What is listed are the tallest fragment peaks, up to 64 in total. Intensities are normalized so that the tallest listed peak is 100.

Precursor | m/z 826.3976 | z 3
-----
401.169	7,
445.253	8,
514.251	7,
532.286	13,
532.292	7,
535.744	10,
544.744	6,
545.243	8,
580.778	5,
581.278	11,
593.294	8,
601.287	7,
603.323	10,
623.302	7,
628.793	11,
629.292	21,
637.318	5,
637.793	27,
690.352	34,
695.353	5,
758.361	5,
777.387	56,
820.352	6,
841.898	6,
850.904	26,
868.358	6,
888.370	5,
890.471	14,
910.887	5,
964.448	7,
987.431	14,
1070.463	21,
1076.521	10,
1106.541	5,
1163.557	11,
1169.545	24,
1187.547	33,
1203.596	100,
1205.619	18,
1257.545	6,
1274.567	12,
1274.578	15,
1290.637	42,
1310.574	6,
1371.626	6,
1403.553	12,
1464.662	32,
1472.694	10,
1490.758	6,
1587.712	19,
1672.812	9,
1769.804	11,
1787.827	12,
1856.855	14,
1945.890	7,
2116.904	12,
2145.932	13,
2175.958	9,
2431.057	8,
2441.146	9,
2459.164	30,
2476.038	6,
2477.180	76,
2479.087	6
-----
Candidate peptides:
1) EQSGHYWVTVSPTDLSSASAAQR 99%
Formula: C106H161N31O38 | Matched intensity: 73%
Assigned peaks:
* 401.169 = internal SPTD
* 445.253 = y(4)
* 514.251 = internal PTDLS
* 532.286 = y(5)
* 535.744 = b(9)-H2O²⁺
* 544.744 = b(9)²⁺
* 545.243 = b(9)²⁺+i
* 593.294 = y(12)-H2O²⁺
* 601.287 = internal PTDLSS
* 603.323 = y(6)
* 628.793 = b(11)-H2O²⁺
* 629.292 = b(11)-NH3²⁺
* 637.793 = b(11)²⁺
* 690.352 = y(7)
* 695.353 = y(14)²⁺
* 777.387 = y(8)
* 841.898 = b(15)-H2O²⁺
* 850.904 = b(15)²⁺
* 888.370 = b(7)
* 890.471 = y(9)
* 964.448 = b(18)-H2O²⁺
* 987.431 = b(8)
* 1070.463 = b(9)-H2O
* 1106.541 = y(11)
* 1169.545 = b(10)-H2O
* 1187.547 = b(10)
* 1203.596 = y(12)
* 1257.545 = b(11)-NH3
* 1274.578 = b(11)
* 1290.637 = y(13)
* 1371.626 = b(12)
* 1472.694 = b(13)
* 1490.758 = y(15)
* 1587.712 = b(14)
* 1769.804 = b(16)-H2O
* 1787.827 = b(16)
* 1856.855 = b(17)-H2O
* 1945.890 = b(18)
* 2477.180 = precursor

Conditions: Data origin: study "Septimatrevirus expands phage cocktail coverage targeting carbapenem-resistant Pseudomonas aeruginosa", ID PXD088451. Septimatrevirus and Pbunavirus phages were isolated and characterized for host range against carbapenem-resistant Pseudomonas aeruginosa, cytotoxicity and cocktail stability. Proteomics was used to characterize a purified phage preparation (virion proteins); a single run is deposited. Cleavage enzyme: trypsin. MS/MS acquired on timsTOF HT.